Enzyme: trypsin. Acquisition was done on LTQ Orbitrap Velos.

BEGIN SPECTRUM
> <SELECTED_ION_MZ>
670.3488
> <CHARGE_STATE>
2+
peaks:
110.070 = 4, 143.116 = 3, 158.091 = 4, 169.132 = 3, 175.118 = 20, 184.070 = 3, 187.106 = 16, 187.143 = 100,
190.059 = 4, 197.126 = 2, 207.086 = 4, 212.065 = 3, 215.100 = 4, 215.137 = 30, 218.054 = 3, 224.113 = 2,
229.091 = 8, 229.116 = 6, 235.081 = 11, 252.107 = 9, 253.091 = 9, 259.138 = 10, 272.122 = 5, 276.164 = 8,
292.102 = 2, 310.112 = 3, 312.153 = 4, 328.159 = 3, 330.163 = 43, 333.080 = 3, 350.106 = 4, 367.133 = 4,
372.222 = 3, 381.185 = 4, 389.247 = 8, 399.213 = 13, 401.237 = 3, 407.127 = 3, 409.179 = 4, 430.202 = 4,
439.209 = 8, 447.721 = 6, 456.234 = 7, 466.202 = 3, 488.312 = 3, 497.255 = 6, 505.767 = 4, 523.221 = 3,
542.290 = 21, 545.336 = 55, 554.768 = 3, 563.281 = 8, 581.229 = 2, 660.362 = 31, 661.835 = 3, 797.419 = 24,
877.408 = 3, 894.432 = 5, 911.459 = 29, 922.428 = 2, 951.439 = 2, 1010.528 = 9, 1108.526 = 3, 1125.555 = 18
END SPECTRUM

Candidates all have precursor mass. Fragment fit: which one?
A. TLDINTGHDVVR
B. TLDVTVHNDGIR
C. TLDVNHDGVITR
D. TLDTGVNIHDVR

C, namely TLDVNHDGVITR. How many b and y ions match? 7 for A, 9 for B, 17 for C and 7 for D.

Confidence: very high
Peak assignments: {"110.070": "immonium H", "158.091": "y1-NH3", "175.118": "y1", "187.106": "DV-CO internal", "187.143": "a2", "197.126": "b2-H2O", "215.100": "DV internal", "215.137": "b2", "224.113": "NH-CO internal", "229.116": "LD internal", "252.107": "NH internal", "253.091": "HD internal", "259.138": "y2-NH3", "272.122": "DGV internal", "276.164": "y2", "310.112": "HDG internal", "312.153": "b3-H2O", "330.163": "b3", "367.133": "NHD internal", "372.222": "y3-NH3", "389.247": "y3", "399.213": "y7^2", "409.179": "HDGV internal", "447.721": "y8-NH3^2", "456.234": "y8^2", "466.202": "DVNH internal", "488.312": "y4", "497.255": "y9-NH3^2", "505.767": "y9^2", "545.336": "y5", "554.768": "y10-NH3^2", "563.281": "y10^2", "660.362": "y6", "661.835": "precursor-NH3^2", "797.419": "y7", "894.432": "y8-NH3", "911.459": "y8", "951.439": "b9", "1010.528": "y9", "1108.526": "y10-NH3", "1125.555": "y10"}